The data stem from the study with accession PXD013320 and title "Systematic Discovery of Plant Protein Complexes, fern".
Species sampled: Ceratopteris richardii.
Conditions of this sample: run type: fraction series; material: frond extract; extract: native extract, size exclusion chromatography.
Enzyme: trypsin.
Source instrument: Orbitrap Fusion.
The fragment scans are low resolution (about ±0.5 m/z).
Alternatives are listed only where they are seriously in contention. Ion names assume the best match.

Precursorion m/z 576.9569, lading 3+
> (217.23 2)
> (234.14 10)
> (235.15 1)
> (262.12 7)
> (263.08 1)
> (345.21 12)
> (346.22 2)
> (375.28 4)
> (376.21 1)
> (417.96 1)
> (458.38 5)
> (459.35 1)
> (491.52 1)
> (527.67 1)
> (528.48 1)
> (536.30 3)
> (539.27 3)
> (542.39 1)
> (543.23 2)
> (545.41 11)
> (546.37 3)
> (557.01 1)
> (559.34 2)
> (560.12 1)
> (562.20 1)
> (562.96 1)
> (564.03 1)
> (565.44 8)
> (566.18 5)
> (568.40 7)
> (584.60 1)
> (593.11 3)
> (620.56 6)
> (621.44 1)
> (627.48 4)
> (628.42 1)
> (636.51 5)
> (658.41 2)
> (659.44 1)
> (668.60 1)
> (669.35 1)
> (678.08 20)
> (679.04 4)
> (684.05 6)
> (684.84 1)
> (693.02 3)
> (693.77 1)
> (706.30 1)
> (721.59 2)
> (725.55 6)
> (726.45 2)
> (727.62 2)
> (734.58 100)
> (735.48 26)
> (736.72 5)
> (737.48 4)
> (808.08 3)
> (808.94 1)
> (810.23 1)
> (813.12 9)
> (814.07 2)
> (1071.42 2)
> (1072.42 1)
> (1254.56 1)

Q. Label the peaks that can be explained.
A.
- 345.21: y3 +GIR
- 458.38: y4 +L
- 545.41: y5 +S
- 658.41: y6 +L
- 620.56: y11++
- 678.08: y12++ +D
- 734.58: y13++ +I
- 808.08: y14++ +F
- 262.12: b2 +NF
- 375.28: b3 +I
- 1071.42: b9
- 536.30: b9++
- 593.11: b10++ +L
- 636.51: b11++ +S
- 693.02: b12++ +L
- 725.55: y13-H2O++
- 627.48: b11-H2O++
- 684.05: b12-H2O++
- 234.14: a2
- 376.21: b3 13C
- 459.35: y4 13C
- 546.37: y5 13C
- 659.44: y6 13C
- 1072.42: b9 13C

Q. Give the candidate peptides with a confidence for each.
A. NFIDAHEDELSLGIR (99%)

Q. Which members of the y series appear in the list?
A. y3, y4, y5, y6, y11, y12, y13 and y14.

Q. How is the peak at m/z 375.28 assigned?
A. That peak, m/z 375.28, is b3: the first 3 residues (NFI), charge 1+.

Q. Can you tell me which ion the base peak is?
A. The ion y13++ gives the peak at m/z 734.58; it corresponds to the last 13 residues (IDAHEDELSLGIR), charge 2+.